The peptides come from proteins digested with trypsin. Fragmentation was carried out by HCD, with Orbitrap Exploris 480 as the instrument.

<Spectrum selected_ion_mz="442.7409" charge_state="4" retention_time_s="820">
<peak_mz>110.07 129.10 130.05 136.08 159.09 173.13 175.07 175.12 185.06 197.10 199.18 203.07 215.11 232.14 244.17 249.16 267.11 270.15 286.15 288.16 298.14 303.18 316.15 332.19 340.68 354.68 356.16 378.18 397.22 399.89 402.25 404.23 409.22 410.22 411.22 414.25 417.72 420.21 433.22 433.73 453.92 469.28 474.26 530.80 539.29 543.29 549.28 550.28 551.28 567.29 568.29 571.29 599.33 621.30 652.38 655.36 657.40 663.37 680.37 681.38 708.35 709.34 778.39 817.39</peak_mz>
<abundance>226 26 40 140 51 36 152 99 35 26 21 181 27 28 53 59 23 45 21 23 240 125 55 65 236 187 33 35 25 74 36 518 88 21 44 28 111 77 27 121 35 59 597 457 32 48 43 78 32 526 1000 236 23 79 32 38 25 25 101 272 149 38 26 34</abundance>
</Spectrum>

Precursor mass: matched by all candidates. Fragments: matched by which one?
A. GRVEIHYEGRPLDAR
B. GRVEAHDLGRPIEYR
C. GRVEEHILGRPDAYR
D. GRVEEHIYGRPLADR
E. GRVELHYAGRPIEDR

GRVEEHILGRPDAYR, option C. Series b and y, matched ions: 2 for A, 1 for B, 14 for C, 9 for D and 1 for E.

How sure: 0.99
Annotated peaks:
m/z 474.26: y8 2+
m/z 530.80: y9 2+
m/z 571.29: b5
m/z 110.07: imm. H
m/z 354.68: b6 2+
m/z 708.35: b6
m/z 136.08: imm. Y
m/z 417.72: y7 2+
m/z 680.37: b12 2+
m/z 175.12: y1
m/z 409.22: y3
m/z 621.30: y5
m/z 399.89: y10 3+
m/z 543.29: a5
m/z 411.22: b7 2+
m/z 453.92: b12 3+
m/z 817.39: y7-NH3
m/z 197.10: b2-NH3
m/z 599.33: y10 2+
Probably co-isolated: DSLYTAGR, 2+, precursor 441.72. Ions: b2 203.07, y2 232.14, y3 303.18, b3 316.15, y4 404.23, y5 567.29